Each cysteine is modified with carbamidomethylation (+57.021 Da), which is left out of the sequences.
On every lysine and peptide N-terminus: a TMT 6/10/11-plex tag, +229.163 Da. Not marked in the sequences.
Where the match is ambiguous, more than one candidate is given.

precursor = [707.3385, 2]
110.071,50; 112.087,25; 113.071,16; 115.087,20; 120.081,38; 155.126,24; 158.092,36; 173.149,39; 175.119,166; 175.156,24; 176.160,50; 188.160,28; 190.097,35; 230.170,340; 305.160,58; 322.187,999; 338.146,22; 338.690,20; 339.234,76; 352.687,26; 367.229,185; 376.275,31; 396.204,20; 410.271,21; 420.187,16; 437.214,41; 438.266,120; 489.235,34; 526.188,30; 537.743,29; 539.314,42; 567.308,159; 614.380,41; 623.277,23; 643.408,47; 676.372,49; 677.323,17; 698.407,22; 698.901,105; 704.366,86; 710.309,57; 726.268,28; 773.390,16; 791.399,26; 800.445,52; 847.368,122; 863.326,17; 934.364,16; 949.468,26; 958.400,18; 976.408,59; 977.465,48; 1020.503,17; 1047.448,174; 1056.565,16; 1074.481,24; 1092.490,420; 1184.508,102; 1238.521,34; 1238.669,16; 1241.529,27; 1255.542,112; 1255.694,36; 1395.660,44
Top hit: HAEHSGEDFR
Probability correct: 0.99
Elemental formula: C57[13C]4H89N18[15N]O20; Monoisotopic mass: 1412.6636 Da; Precursor mass error: -0.8 ppm; Explained intensity: 77%; Backbone bonds with an ion: 8 of 9; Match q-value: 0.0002; Protein's organism: Staphylococcus aureus; Residues whose order the peaks leave open: G6-E7
Peak annotations: immonium H = 110.071, immonium R-17 = 112.087, immonium F = 120.081, y1-17 = 158.092, y1 = 175.119, whole tag = 230.170, y2-17 = 305.160, y2 = 322.187, int(AEH) = 338.146, a1 = 339.234, b1 = 367.229, b5(2+) = 396.204, a2 = 410.271, y3-17 = 420.187, y3 = 437.214, b2 = 438.266, b7(2+) = 489.235, b8-18(2+) = 537.743, a3 = 539.314, b3 = 567.308, y5 = 623.277, a4 = 676.372, b4 = 704.366, y6 = 710.309, b5-18 = 773.390, b5 = 791.399, y7 = 847.368, a7 = 949.468, y8-18 = 958.400, y8 = 976.408, b7 = 977.465, y9 = 1047.448, b8-18 = 1074.481, b8 = 1092.490

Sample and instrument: The sample comes from Staphylococcus aureus. The sample: tmt mix: ticagrelor doses and temperatures (2D thermal proteome profiling). The protein sample was treated with trypsin for digestion. The spectra were recorded on Q Exactive.